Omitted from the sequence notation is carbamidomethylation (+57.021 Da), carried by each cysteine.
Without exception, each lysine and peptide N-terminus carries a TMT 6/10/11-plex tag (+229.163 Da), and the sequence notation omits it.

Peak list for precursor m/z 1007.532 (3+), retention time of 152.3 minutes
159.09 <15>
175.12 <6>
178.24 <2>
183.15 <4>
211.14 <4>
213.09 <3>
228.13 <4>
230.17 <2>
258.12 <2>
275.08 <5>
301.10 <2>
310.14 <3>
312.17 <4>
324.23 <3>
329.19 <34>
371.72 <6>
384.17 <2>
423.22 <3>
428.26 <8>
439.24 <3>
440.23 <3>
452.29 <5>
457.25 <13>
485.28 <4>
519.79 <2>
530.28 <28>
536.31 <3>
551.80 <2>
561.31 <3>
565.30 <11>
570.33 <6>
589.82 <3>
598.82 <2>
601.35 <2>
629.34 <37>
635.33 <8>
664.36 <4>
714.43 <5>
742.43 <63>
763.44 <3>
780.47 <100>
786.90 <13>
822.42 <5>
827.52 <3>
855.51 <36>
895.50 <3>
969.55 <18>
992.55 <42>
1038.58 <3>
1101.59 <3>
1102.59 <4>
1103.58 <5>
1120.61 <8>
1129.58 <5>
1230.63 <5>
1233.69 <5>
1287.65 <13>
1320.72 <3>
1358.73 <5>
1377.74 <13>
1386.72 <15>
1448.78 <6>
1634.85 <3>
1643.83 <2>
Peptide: GGADVIINCTGVWAGSLQPDPLLQPGR, 0.99
Modified residues: only the fixed ones | Elemental formula: C130[13C]4H215N36[15N]O40S | Calculated monoisotopic mass: 3019.5752 Da | Bond coverage: 21 of 26 | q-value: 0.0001 | Taxon: Felis catus | Residues the ladder does not order: G1-D4, P21-L22, P25-G26
Peaks accounted for:
159.09 Imm-W
175.12 y1
183.15 int PL-CO
211.14 int PL
213.09 int PD
228.13 int IN
230.17 intact tag
258.12 int WA
275.08 int NC
310.14 int PDP
312.17 y3-NH3
324.23 int PLL
329.19 y3
423.22 int PDPL
439.24 y4-H2O
440.23 y4-NH3
452.29 int PLLQ
457.25 y4
530.28 b4
536.31 int PDPLL
551.80 y10-H2O^2
570.33 y5
601.35 a5
629.34 b5
664.36 int PDPLLQ
714.43 a6
742.43 b6
763.44 y7-NH3
780.47 y7
827.52 a7
855.51 b7
895.50 y8
969.55 b8
992.55 y9
1101.59 a9
1102.59 y10-H2O
1103.58 y10-NH3
1120.61 y10
1129.58 b9
1230.63 b10
1233.69 y11
1287.65 b11
1320.72 y12
1358.73 a12
1377.74 y13
1386.72 b12
1448.78 y14
1634.85 y15
1643.83 b14

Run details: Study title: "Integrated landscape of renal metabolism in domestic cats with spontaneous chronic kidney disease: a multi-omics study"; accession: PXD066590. Origin (species): Felis catus. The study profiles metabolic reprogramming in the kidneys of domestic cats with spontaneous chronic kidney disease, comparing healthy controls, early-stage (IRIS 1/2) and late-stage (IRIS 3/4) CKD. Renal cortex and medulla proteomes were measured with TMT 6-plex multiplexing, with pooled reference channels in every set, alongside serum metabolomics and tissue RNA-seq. The sample: material: kidney cortex. Enzyme: trypsin. The instrument used was Orbitrap Fusion Lumos.